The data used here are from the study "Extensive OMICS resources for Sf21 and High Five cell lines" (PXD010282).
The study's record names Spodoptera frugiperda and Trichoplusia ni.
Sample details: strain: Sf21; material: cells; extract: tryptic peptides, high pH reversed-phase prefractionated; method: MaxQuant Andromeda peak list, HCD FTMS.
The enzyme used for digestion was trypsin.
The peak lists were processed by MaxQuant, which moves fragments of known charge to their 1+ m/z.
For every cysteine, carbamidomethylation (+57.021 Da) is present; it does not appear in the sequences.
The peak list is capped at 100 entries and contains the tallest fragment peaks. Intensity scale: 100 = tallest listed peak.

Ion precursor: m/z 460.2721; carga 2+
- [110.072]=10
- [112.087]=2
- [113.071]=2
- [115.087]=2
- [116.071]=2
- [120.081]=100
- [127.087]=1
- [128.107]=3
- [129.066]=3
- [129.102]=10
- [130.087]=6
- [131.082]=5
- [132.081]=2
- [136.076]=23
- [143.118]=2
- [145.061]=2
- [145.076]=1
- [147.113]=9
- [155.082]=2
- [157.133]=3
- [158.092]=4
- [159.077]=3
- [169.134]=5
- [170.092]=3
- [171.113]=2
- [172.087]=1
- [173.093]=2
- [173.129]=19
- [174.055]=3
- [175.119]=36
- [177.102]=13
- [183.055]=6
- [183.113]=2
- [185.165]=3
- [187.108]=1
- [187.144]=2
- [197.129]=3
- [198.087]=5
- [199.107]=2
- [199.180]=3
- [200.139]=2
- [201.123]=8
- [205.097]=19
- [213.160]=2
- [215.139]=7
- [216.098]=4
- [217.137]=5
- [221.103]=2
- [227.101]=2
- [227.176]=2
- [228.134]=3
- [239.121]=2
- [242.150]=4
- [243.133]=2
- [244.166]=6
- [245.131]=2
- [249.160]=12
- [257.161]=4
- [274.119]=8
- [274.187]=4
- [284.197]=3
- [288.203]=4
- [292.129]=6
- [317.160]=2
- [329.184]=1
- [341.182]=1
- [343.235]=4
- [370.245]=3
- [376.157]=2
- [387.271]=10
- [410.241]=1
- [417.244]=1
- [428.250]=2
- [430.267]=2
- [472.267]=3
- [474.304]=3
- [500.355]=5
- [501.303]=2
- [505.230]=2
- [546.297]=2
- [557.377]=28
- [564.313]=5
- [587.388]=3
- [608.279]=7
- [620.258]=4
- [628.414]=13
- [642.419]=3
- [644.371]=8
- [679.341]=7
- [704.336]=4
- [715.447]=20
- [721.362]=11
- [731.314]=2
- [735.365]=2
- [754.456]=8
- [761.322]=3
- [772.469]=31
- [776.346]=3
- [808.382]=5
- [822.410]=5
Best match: FGSAGLLVR [99%]
Molecular formula: C42H70N12O11
Calculated mass: 918.5287 Da
Precursor error: +1.0 ppm
Share of listed intensity explained: 56%
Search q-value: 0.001
Neutral mass: 918.530 Da
Stretches of unproven order: none
What each peak is: {"y1": 175.119, "y2": 274.187, "y3": 387.271, "y4": 500.355, "y5": 557.377, "y6": 628.414, "y7": 715.447, "y8": 772.469, "b2": 205.097, "b3": 292.129, "y1-NH3": 158.092, "y2-NH3": 257.161, "y3-NH3": 370.245, "y8-H2O": 754.456, "b3-H2O": 274.119, "a2": 177.102, "int. AG": 129.066, "int. SA-CO": 131.082, "int. GL-CO": 143.118, "int. GS": 145.061, "int. SA": 159.077, "int. GL": 171.113, "int. LV-CO": 185.165, "int. GSA-H2O": 198.087, "int. LL-CO": 199.180, "int. LV": 213.160, "int. GSA": 216.098, "int. LL": 227.176, "int. AGL": 242.150, "int. GLL": 284.197, "int. SAGL": 329.184, "imm. R-NH3": 112.087, "imm. F": 120.081}